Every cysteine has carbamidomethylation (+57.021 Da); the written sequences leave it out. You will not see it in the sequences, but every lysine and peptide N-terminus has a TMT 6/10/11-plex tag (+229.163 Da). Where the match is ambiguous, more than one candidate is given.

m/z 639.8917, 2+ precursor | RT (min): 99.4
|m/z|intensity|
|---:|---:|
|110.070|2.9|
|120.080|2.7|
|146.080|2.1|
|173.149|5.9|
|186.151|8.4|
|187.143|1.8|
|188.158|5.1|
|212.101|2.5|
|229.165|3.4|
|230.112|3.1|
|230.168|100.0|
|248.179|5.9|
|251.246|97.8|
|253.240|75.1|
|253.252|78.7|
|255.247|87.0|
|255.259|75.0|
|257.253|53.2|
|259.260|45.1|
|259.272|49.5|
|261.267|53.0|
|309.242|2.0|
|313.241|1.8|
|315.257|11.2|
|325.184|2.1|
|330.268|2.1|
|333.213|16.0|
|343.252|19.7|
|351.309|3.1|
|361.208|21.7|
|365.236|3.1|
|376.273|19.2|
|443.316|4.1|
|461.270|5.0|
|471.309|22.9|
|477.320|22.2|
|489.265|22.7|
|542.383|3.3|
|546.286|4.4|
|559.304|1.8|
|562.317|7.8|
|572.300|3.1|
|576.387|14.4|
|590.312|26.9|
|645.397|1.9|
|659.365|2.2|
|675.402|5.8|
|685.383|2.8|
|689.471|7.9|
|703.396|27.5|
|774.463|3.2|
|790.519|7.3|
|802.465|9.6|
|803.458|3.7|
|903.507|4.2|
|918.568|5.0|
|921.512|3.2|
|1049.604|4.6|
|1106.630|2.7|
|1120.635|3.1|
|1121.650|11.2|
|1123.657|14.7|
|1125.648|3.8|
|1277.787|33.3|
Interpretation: MQTLVTK [99%]
Modified residues: only the fixed ones; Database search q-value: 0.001; Observed mass: 1277.769 Da; Order not fixed by the main ion series: none
Peak assignments: 230.168: whole tag, 703.396: b4, 590.312: b3, 489.265: b2, 477.320: y2, 361.208: b1, 376.273: y1, 333.213: a1, 576.387: y3, 802.465: b5, 689.471: y4, 562.317: a3, 790.519: y5, 675.402: a4, 461.270: a2, 918.568: y6, 903.507: b6, 774.463: a5, 572.300: b3-H2O, 685.383: b4-H2O

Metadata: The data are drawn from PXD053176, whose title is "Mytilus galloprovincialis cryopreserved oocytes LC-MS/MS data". Biological source: Mytilus galloprovincialis. The proteins underwent trypsin digestion. The mass spectrometer was LTQ Orbitrap Elite.